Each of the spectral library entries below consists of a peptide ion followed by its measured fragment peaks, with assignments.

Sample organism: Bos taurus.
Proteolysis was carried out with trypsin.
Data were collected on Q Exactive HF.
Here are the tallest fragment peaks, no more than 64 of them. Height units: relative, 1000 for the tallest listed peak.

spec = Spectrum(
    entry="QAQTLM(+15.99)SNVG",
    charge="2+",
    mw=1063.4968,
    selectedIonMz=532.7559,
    peak_list=[(84.045, 332, "Q-17 immonium"), (84.081, 277), (86.097, 1000, "L/I immonium"), (87.056, 349, "N immonium"), (87.840, 132), (101.071, 446, "a1"), (129.102, 387), (130.086, 146), (136.076, 182), (139.050, 172), (147.113, 171), (155.082, 239), (156.078, 223), (172.108, 304, "a2"), (175.107, 638, "y2"), (176.123, 149), (183.077, 208, "b2-17"), (183.111, 166), (186.124, 169), (200.102, 297, "b2"), (201.124, 312), (202.082, 318), (212.955, 307), (235.075, 218), (256.130, 514), (261.126, 314), (271.652, 193), (289.161, 667), (301.151, 231, "int AQT"), (303.570, 180), (311.135, 522, "b3-17"), (328.161, 264, "b3"), (336.161, 413), (336.658, 284), (345.169, 879), (394.173, 343), (403.163, 188), (405.188, 199), (412.186, 306, "b4-17"), (414.185, 263), (429.209, 173, "b4"), (454.717, 308), (486.239, 227), (494.259, 342), (500.220, 188), (507.255, 238), (514.283, 196), (515.264, 511), (524.280, 440, "b5-18"), (525.272, 167, "b5-17"), (542.294, 525, "b5"), (671.314, 396, "b6-18"), (689.336, 223), (758.348, 157, "b7-18"), (872.383, 313), (949.235, 172)]
)
Estimated confidence: 0.99

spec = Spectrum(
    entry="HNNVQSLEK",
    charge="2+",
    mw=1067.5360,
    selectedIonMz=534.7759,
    peak_list=[(76.050, 66), (84.045, 80, "E-18 immonium"), (84.082, 148, "K-17 immonium"), (86.097, 235, "L/I immonium"), (101.071, 156, "Q immonium"), (102.055, 84, "E immonium"), (107.741, 71), (110.071, 1000, "H immonium"), (128.157, 75), (129.102, 284, "y1-18"), (130.086, 200, "y1-17"), (138.066, 86), (138.433, 71), (147.113, 244, "y1"), (168.533, 81), (175.118, 98), (207.088, 100), (212.956, 256), (212.980, 125), (240.134, 141), (252.110, 217, "b2"), (258.145, 302, "y2-18"), (275.173, 107), (389.238, 68, "y3"), (465.220, 94, "b4"), (518.004, 76), (525.790, 122), (526.263, 131, "parent-17(2+)"), (817.440, 118, "y7"), (931.486, 215, "y8")]
)
Estimated confidence: 0.99

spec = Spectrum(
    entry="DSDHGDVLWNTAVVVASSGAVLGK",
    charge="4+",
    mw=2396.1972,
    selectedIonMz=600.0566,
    peak_list=[(169.097, 145), (169.134, 107), (171.113, 218, "int AV"), (171.149, 130, "int VV-28"), (186.124, 233, "y2-18"), (187.087, 201), (198.088, 178, "int NT-18"), (199.145, 138, "int VV"), (201.124, 118), (204.135, 348, "y2"), (216.097, 336, "int NT"), (228.134, 125, "int GAV"), (260.198, 94), (270.182, 106, "int AVV"), (287.136, 154, "int NTA"), (301.130, 140, "int WN"), (317.217, 441, "y3"), (386.203, 128, "int NTAV"), (416.287, 229, "y4"), (467.258, 96), (473.229, 99), (487.323, 125, "y5"), (529.280, 114), (544.346, 509, "y6"), (550.295, 138), (570.234, 94, "b10(2+)"), (611.759, 447, "b11-18(2+)"), (620.757, 232, "b11(2+)"), (627.199, 335, "b6"), (631.377, 424, "y7"), (633.279, 104), (647.279, 426, "b12-18(2+)"), (655.336, 177), (656.275, 217, "b12(2+)"), (659.407, 239), (671.357, 130), (678.360, 94), (696.818, 245, "b13-18(2+)"), (697.305, 274, "b13-17(2+)"), (698.276, 165, "a7"), (705.815, 105, "b13(2+)"), (718.409, 839, "y8"), (726.268, 970, "b7"), (727.252, 239), (742.380, 133), (746.847, 116, "b14-17(2+)"), (770.435, 94), (771.434, 169, "y9-18"), (787.468, 202), (788.452, 110), (789.444, 688, "y9"), (811.355, 108, "a8"), (839.350, 1000, "b8"), (842.372, 189), (870.514, 113, "y10-18"), (888.515, 338, "y10"), (900.550, 117), (955.455, 180), (987.586, 206, "y11"), (993.463, 112), (1004.530, 96), (1025.429, 304, "b9"), (1139.480, 123, "b10"), (1311.558, 165, "b12")]
)
Estimated confidence: 0.99

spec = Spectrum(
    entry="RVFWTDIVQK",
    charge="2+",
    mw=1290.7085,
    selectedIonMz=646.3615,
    peak_list=[(101.071, 361, "Q immonium"), (105.065, 145), (120.081, 315, "F immonium"), (122.542, 104), (129.066, 179), (129.102, 640, "y1-18"), (130.086, 251, "y1-17"), (147.113, 539, "y1"), (158.636, 111), (169.060, 170), (175.118, 219), (186.087, 235), (204.862, 113), (212.954, 170), (212.974, 257), (240.134, 137), (257.161, 298, "y2-18"), (258.144, 670, "y2-17"), (275.172, 254, "y2"), (303.213, 135), (374.240, 165, "y3"), (487.325, 191, "y4"), (637.850, 350, "parent-17(2+)"), (732.401, 163), (754.153, 124), (805.394, 1000, "b6"), (830.479, 170), (889.479, 135, "y7"), (918.482, 547, "b7"), (939.452, 205), (984.615, 122), (989.565, 283), (1017.562, 655, "b8"), (1145.602, 275, "b9")]
)
Estimated confidence: 0.99